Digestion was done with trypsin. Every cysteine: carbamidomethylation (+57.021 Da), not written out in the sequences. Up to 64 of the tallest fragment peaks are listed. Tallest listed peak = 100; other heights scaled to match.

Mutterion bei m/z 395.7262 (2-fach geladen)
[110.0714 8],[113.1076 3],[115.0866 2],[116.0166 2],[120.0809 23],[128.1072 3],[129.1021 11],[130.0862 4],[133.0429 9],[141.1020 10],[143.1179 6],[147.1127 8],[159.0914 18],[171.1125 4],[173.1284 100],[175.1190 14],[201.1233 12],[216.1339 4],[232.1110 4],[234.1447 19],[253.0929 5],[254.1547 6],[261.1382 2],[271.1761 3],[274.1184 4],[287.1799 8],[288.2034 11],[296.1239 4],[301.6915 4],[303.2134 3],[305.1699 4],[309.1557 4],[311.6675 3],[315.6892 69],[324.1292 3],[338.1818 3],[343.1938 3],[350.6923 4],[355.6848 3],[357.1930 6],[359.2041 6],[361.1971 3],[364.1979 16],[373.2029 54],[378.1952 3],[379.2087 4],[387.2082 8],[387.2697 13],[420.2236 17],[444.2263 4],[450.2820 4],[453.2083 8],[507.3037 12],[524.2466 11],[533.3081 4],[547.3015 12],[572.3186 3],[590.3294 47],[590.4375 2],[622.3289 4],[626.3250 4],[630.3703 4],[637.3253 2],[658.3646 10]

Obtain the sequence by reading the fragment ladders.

The precursor ion at m/z 395.7262 carries charge 2+, so its neutral mass is 789.438 Da.

y series (read from the C-terminus; start 19.018, water plus a proton):
y1 147.1127: +128.0949 = K
y2 234.1447: +87.0320 = S
y3 420.2236: +186.0789 = W
y4 533.3081: +113.0845 = L/I
y5 590.3294: +57.0213 = G
From the end of the y ladder to the whole peptide (MH+): 200.12 = a gap consistent with L/I + S, or T + V

These steps get as far as [200.12 Da]GLWSK, leaving the gaps open. Read L as L or I.

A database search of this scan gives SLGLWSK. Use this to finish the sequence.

SL weighs 200.116, for the gap of 200.12.
Calculated mass 789.438 Da; observed 789.438 Da.

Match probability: 99%
What each peak is:
ion	m/z
y1-18	129.1021
y1-17	130.0862
y1	147.1127
imm. W	159.0914
a2	173.1284
b2	201.1233
y2-18	216.1339
y2	234.1447
internal GLW	357.1930
y3	420.2236
internal GLWS	444.2263
y4	533.3081
y5-18	572.3186
y5	590.3294
b6-18	626.3250